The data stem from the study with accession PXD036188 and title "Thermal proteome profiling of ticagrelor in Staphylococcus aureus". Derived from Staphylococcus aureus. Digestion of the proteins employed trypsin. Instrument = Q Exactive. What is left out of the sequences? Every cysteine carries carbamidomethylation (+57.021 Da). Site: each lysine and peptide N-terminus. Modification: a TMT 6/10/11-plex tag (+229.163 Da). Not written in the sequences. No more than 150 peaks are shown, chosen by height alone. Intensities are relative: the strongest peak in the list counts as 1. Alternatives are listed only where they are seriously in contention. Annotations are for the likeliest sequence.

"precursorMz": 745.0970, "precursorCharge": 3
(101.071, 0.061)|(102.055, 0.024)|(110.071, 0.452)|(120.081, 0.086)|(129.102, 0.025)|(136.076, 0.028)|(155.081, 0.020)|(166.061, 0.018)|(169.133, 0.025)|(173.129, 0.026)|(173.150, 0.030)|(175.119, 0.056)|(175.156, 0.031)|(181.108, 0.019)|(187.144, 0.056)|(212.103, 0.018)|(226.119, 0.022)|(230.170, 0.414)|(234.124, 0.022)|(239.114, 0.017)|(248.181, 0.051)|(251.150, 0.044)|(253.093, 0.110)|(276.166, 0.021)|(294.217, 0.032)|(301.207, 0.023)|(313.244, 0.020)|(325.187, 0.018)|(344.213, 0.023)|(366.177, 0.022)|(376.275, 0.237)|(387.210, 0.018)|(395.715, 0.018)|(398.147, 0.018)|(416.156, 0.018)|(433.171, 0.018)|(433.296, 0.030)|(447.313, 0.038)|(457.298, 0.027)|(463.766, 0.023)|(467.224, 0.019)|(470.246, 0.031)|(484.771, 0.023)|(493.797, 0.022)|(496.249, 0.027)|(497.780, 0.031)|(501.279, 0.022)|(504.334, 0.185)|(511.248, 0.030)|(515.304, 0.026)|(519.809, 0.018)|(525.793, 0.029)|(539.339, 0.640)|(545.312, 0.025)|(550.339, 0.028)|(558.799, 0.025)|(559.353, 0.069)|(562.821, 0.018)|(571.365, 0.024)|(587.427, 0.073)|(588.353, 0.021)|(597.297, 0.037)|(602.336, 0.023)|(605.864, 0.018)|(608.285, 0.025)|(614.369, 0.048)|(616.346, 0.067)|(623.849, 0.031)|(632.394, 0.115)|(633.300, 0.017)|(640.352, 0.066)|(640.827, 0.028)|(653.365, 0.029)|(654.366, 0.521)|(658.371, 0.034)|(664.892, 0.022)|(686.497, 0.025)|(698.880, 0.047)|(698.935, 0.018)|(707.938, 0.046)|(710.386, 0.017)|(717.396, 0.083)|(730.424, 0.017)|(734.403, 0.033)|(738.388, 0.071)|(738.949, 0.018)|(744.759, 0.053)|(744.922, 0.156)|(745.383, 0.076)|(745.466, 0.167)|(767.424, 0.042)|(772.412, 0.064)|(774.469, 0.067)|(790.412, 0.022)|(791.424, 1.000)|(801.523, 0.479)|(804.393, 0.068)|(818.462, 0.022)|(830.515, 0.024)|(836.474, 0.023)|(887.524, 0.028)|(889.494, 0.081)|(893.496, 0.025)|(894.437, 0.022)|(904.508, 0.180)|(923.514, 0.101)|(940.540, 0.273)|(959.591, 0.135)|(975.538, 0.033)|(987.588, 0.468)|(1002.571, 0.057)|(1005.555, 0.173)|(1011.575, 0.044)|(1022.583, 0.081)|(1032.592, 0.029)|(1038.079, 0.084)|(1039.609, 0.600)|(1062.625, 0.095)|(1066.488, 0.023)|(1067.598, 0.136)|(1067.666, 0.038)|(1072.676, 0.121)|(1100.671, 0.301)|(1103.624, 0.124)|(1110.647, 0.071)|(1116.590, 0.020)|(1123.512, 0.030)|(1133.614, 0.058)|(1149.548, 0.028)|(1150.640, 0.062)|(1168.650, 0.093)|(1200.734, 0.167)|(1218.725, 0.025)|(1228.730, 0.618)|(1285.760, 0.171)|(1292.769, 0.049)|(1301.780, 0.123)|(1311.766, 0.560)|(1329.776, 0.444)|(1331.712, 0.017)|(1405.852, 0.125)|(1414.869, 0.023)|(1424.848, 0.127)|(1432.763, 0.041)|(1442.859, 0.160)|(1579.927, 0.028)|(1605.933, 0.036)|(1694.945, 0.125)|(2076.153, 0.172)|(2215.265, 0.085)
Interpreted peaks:
* 101.071 = immonium Q
* 102.055 = immonium E
* 110.071 = immonium H
* 136.076 = immonium Y
* 230.170 = intact tag
* 251.150 = int. IH
* 253.093 = int. HD
* 294.217 = b1^2
* 366.177 = int. IHD
* 376.275 = y1
* 387.210 = y4-18^2
* 416.156 = int. HDY
* 467.224 = int. TIHD
* 539.339 = y2
* 558.799 = y7-17^2
* 587.427 = b1
* 605.864 = b7-18^2
* 623.849 = y8^2
* 654.366 = y3
* 686.497 = b2
* 791.424 = y4
* 801.523 = b3
* 904.508 = y5
* 959.591 = a5
* 987.588 = b5
* 1005.555 = y6
* 1072.676 = a6
* 1100.671 = b6
* 1116.590 = y7-17
* 1133.614 = y7
* 1200.734 = a7
* 1228.730 = b7
* 1301.780 = a8
* 1311.766 = b8-18
* 1329.776 = b8
* 1414.869 = a9
* 1424.848 = b9-18
* 1432.763 = y10
* 1442.859 = b9
* 1579.927 = b10
* 1694.945 = b11
Match: KVDGELQTIHDYK
Probability correct: 0.99
Modifications: only the fixed ones
Molecular formula: C92[13C]12H168N21[15N]3O29
Matched intensity: 58%
Backbone bonds with an ion: 11 of 12
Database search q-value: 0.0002
Measured neutral mass: 2232.269 Da
Order not fixed by the main ion series: G4-E5